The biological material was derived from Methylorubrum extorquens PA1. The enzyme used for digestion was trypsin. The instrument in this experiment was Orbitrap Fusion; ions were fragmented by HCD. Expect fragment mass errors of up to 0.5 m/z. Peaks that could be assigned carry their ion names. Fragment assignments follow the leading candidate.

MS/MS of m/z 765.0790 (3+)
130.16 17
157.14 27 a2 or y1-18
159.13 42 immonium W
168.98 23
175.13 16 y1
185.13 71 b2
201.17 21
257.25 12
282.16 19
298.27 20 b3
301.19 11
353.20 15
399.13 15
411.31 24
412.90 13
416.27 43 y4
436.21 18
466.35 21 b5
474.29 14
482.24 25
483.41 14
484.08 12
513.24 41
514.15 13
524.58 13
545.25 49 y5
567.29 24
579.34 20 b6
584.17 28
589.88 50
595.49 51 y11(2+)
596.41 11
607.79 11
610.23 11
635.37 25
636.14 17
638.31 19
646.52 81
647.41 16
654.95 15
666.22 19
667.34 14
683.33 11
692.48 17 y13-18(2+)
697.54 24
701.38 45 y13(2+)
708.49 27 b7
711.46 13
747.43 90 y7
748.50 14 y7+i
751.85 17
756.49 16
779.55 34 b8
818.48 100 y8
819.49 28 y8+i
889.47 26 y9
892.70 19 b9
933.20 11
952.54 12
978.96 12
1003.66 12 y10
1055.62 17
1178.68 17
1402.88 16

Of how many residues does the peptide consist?
22 amino acid residues.

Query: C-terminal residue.
Residue: arginine (R).

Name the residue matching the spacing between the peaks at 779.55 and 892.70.
Spacing 113.15 -> leucine or isoleucine (L/I), residue mass 113.08.

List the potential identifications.
- ALLPALEALPDWNAATTEAAVR - 0.99